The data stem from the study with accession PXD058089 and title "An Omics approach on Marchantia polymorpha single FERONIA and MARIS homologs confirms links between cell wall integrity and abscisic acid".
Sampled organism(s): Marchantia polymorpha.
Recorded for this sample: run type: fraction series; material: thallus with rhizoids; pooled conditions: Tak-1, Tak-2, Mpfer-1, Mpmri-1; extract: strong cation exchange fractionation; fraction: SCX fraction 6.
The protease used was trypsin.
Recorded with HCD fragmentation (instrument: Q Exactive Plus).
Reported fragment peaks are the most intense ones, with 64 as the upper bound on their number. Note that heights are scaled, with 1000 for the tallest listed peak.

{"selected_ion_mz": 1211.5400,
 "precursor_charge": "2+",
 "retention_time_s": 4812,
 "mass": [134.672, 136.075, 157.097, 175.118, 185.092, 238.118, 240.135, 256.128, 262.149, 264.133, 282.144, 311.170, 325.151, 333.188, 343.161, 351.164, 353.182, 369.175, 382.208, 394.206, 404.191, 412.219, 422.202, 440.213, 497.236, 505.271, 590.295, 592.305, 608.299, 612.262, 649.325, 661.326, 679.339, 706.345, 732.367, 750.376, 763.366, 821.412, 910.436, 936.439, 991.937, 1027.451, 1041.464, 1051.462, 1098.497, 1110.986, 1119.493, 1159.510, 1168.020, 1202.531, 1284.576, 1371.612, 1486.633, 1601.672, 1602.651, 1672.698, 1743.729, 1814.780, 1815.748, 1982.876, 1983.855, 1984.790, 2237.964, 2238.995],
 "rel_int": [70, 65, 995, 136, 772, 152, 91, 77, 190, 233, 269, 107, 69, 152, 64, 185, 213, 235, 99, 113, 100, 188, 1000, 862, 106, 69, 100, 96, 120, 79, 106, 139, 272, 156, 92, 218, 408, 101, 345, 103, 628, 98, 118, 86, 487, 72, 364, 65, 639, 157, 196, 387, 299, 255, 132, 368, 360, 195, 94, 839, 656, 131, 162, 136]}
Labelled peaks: 157.097 -> a2 | 175.118 -> y1 | 185.092 -> b2 | 238.118 -> internal-PSA-H2O | 240.135 -> internal-APA | 256.128 -> internal-PSA | 262.149 -> y2 | 264.133 -> b3-H2O | 282.144 -> b3 | 311.170 -> internal-APAA | 333.188 -> y3 | 351.164 -> b4-H2O | 353.182 -> internal-PPSA | 369.175 -> b4 | 382.208 -> internal-PAAAA | 412.219 -> a5 | 422.202 -> b5-H2O | 440.213 -> b5 | 497.236 -> internal-PAAAAD | 505.271 -> y5 | 590.295 -> b7-H2O | 592.305 -> y6 | 608.299 -> b7 | 649.325 -> y7 | 661.326 -> b8-H2O | 679.339 -> b8 | 706.345 -> y8 | 732.367 -> b9-H2O | 750.376 -> b9 | 763.366 -> y9 | 821.412 -> b10 | 910.436 -> y10 | 936.439 -> b11 | 991.937 -> y21(2+) | 1027.451 -> y22(2+) | 1051.462 -> b12 | 1098.497 -> y12 | 1110.986 -> y24-NH3(2+) | 1119.493 -> y24(2+) | 1159.510 -> y25-NH3(2+) | 1168.020 -> y25(2+) | 1202.531 -> prec-H2O(2+) | 1284.576 -> y13 | 1371.612 -> y14 | 1486.633 -> y15 | 1601.672 -> y16 | 1672.698 -> y17 | 1743.729 -> y18 | 1814.780 -> y19 | 1982.876 -> y21 | 2237.964 -> y24
Candidate: SPPSAPAAAADDSWGMFGGGSTAASR
Reliability: high
Other contenders: -
Mods: none
Formula: C102H152N30O37S
Calculated monoisotopic mass: 2421.0655 Da
Mass error: -0.0 ppm
Explained intensity: 88%
Precursor neutral mass: 2421.065 Da
Stretches of unproven order: P6-A7, G15-M16, T22-A23